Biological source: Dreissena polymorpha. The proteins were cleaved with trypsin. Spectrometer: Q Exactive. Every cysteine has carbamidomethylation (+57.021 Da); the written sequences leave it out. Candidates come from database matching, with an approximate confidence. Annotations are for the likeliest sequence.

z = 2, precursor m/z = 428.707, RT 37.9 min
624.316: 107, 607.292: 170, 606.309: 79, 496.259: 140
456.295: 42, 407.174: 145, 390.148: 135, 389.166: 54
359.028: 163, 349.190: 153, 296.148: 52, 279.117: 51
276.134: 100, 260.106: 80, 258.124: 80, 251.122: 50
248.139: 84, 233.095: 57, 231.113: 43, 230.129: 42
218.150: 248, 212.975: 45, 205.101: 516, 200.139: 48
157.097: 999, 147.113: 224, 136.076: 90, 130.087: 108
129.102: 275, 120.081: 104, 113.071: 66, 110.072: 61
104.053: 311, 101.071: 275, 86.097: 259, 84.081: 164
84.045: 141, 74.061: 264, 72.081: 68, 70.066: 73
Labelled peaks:
a1: 74.061
imm(Q-NH3): 84.045
imm(K-NH3): 84.081
imm(Q): 101.071
imm(M): 104.053
imm(F): 120.081
y1-H2O: 129.102
y1-NH3: 130.087
y1: 147.113
y2-H2O: 200.139
a2: 205.101
y2: 218.150
b2: 233.095
y3: 349.190
internal-MQF: 407.174
y4: 496.259
y5-NH3: 607.292
y5: 624.316
Match: TMQFMAK
Confidence: secure
Other candidates: none
PTMs: none
Chemical formula: C37H61N9O10S2
Backbone bonds with an ion: 5 of 6
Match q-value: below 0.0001
Taxon: Dreissena polymorpha
Precursor neutral mass: 855.399 Da
Stretches of unproven order: T1-M2